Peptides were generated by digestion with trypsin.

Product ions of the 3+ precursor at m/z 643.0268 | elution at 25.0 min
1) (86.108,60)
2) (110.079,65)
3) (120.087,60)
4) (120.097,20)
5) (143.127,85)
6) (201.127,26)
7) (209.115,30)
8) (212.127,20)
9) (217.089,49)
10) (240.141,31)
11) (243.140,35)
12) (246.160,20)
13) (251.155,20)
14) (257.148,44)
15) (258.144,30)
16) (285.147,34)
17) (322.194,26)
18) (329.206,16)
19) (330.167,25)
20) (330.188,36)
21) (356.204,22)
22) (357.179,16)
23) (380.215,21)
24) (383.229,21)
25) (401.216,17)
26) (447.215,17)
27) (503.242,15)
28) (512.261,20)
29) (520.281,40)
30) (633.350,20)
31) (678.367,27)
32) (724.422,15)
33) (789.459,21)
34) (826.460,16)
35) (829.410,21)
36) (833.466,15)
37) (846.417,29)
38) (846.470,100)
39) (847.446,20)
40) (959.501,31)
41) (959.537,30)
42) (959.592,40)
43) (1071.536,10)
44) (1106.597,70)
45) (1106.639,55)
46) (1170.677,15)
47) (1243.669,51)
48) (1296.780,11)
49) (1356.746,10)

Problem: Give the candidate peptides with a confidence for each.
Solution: GLSELALHFLGGVLHHAR (near certain, 99%)

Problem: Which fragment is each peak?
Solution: y2 = 246.16; b3 = 258.14; int LSE = 330.17; y4-NH3 = 503.24; y4 = 520.28; y5 = 633.35; y7 = 789.46; y15-H2O++ = 826.46; y8 = 846.47; y9 = 959.54; y10 = 1106.64; y11 = 1243.67; y12 = 1356.75